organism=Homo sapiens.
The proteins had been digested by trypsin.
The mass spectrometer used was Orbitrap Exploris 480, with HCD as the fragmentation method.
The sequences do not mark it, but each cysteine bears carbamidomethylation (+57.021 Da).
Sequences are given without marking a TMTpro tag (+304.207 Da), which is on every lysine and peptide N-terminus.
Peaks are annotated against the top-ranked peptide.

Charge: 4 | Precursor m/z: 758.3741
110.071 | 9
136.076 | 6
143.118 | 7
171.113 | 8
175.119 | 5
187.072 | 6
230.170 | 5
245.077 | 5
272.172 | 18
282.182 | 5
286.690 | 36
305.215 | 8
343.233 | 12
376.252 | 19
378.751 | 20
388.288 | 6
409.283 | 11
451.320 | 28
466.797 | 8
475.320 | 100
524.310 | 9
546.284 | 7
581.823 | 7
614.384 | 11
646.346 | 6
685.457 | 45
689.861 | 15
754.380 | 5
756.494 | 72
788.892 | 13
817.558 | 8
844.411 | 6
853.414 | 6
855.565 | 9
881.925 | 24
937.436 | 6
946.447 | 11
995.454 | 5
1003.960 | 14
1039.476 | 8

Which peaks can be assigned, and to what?
m/z 475.320: b2
m/z 756.494: b5
m/z 685.457: b4
m/z 881.925: y13-H3PO4 2+
m/z 376.252: b1
m/z 272.172: y2
m/z 689.861: y9 2+
m/z 1003.960: y15-H3PO4 2+
m/z 788.892: y11-H3PO4 2+
m/z 946.447: y14-H3PO4 2+
m/z 409.283: y4 2+
m/z 855.565: b6
m/z 524.310: y6 2+
m/z 1039.476: y16-H3PO4 2+
m/z 817.558: y4
m/z 466.797: y5 2+
m/z 171.113: AV internal
m/z 305.215: cleaved tag
m/z 581.823: y7 2+
m/z 143.118: AV-CO internal
m/z 853.414: y12-H3PO4 2+
m/z 187.072: AD internal
m/z 646.346: y8 2+
m/z 754.380: y10 2+
m/z 245.077: DE internal
m/z 175.119: y1
m/z 282.182: PIA internal

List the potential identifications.
AVPIAVADEGES(ph)ESEDDDLKPR 98%

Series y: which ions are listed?
y1, y2, y4, y5, y6, y7, y8, y9 and y10.